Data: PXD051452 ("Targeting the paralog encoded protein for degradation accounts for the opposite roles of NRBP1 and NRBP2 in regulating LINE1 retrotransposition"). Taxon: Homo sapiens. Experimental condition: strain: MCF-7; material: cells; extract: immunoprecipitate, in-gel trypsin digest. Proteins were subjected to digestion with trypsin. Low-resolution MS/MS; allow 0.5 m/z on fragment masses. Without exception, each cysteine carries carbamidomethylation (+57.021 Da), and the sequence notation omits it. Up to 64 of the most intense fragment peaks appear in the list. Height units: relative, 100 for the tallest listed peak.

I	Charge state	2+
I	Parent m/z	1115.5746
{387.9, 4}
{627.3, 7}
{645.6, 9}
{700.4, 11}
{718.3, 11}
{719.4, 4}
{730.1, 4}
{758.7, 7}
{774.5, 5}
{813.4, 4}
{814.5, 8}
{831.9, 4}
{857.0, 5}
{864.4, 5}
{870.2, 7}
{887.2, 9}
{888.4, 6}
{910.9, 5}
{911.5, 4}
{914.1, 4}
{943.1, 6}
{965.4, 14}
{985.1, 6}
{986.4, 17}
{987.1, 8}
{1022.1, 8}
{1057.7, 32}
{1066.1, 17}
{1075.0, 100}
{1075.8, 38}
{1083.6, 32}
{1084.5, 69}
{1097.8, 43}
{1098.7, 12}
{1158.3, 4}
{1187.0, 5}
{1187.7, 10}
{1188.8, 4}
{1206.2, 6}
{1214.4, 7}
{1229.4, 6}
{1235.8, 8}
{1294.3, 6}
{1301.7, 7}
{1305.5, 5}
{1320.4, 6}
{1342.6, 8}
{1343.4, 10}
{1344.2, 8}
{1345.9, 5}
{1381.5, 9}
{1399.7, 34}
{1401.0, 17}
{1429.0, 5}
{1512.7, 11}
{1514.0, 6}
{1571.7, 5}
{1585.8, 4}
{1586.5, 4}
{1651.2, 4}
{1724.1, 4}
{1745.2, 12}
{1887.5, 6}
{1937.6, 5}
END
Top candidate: (+42.01)-TDM(+15.99)IQALGGVEGILEHTLFK
Est. probability: 40%
Competing matches: n/a
Fragment ions:
mz,ion
1399.7,y13
1057.7,y9
986.4,y18(2+)
718.3,b6
700.4,y13(2+) or b6-H2O
1512.7,y14
1343.4,b13
645.6,y5
887.2,y7
1381.5,y13-H2O
1342.6,y12
627.3,y5-H2O
870.2,b8-H2O
774.5,y6
1585.8,b15
387.9,b3-H2O
719.4,b6 13C
813.4,b7-H2O